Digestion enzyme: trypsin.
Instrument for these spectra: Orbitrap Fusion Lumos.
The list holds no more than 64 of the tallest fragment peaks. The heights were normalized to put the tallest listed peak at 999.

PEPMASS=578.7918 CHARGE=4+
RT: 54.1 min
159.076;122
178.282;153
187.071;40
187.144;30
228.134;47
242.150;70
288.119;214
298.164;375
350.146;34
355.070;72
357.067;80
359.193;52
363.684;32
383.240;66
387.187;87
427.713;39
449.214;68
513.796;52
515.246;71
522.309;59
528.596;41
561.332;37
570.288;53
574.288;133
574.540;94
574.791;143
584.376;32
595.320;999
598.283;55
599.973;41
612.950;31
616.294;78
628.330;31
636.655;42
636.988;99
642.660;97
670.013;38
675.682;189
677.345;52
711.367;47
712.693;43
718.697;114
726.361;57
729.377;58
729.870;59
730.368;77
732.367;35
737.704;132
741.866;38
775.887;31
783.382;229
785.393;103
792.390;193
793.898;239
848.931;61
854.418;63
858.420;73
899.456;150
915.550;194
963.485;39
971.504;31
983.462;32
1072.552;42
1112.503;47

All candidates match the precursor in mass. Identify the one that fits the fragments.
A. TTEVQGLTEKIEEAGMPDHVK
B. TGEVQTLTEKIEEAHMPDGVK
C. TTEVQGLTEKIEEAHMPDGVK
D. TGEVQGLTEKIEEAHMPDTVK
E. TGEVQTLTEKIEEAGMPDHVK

E
The counts of b and y ions that match are 20 for A, 24 for B, 15 for C, 12 for D and 30 for E.

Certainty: 0.99
Assigned peaks:
159.08 → b2
187.07 → internal GE
228.13 → internal VQ
288.12 → b3
298.16 → y5^2
350.15 → internal PDH
359.19 → a4
363.68 → y6^2
383.24 → y3
387.19 → b4
427.71 → y8^2
449.21 → internal PDHV
515.25 → b5
528.60 → y14^3
574.29 → precursor-H2O^4
574.54 → precursor-NH3^4
574.79 → precursor-NH3^4 iso1
595.32 → y5
598.28 → b6-H2O
599.97 → y16^3
616.29 → b6
642.66 → y17^3
675.68 → y18^3
677.35 → y12^2
711.37 → b7-H2O
718.70 → y19^3
726.36 → y6
729.38 → b7
729.87 → b13^2
730.37 → b13^2 iso1
737.70 → y20^3
741.87 → y13^2
783.38 → y7
785.39 → b15-NH3^2
792.39 → y14^2
793.90 → b15^2
848.93 → y15^2
854.42 → y8
899.46 → y16^2
963.49 → y17^2
983.46 → y9
1112.50 → y10